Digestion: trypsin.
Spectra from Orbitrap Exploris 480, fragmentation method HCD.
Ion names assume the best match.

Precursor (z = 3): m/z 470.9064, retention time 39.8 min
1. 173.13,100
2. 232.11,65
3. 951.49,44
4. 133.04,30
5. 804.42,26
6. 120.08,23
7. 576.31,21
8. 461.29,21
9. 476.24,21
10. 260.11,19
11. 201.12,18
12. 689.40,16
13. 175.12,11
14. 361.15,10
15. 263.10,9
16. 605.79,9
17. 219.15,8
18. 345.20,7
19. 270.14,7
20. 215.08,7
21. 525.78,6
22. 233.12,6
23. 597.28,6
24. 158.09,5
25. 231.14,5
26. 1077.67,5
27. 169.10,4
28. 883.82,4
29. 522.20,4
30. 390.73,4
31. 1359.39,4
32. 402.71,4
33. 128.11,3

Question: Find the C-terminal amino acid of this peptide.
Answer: Arginine, i.e. R.

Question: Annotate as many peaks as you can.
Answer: {"y1 +R": 175.12, "y4 +TGK": 461.29, "y4(2+)": 231.14, "y5 +D": 576.31, "y6 +I": 689.40, "y6(2+)": 345.20, "y7 +D": 804.42, "y7(2+)": 402.71, "y8 +F": 951.49, "y8(2+)": 476.24, "y9(2+) +V": 525.78, "y10(2+) +C(+57.02)": 605.79, "b2 +SL": 201.12, "b3 +C(+57.02)": 361.15, "y1-NH3": 158.09, "y10-NH3(2+)": 597.28, "a2": 173.13, "internal C(+57.02)V-CO": 232.11, "internal C(+57.02)V": 260.11, "internal FD": 263.10, "internal C(+57.02)VFD": 522.20, "Imm-F": 120.08, "Imm-C(cam)": 133.04}

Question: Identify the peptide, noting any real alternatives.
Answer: SLC(+57.02)VFDIDTGKR (confidence 99%)